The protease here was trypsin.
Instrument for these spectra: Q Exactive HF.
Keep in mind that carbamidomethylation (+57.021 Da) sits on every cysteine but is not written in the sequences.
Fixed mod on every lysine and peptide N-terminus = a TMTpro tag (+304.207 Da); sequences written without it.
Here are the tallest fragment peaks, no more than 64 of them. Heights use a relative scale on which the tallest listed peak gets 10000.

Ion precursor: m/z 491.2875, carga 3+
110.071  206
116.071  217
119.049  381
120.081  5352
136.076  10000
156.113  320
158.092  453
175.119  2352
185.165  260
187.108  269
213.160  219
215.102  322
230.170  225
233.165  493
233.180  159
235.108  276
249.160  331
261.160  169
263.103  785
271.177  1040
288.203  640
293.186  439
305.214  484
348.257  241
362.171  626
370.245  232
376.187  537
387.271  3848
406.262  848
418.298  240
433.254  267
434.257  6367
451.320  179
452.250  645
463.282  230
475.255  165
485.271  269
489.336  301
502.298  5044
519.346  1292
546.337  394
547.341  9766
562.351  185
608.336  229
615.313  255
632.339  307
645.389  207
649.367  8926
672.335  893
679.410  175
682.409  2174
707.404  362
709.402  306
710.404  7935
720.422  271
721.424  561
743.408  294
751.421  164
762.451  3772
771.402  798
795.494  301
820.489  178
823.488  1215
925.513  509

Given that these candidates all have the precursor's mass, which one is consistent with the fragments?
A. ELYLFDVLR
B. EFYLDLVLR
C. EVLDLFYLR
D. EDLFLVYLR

Final answer: A, ELYLFDVLR.

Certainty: confident, 99%
Fragment assignments: imm F 120.08; imm Y 136.08; y1-NH3 158.09; y1 175.12; int. VL-CO 185.17; int. DV-CO 187.11; int. VL 213.16; int. DV 215.10; int. LF-CO 233.17; int. FD-CO 235.11; int. LF 261.16; int. FD 263.10; y2-NH3 271.18; y2 288.20; whole tag 305.21; int. FDV 362.17; y3-NH3 370.25; int. LFD 376.19; y3 387.27; a1 406.26; b1 434.26; int. LFDV 475.26; y4-NH3 485.27; y4 502.30; a2 519.35; b2 547.34; y5-NH3 632.34; y5 649.37; a3 682.41; b3 710.40; y6 762.45; a4 795.49; b4 823.49; y7 925.51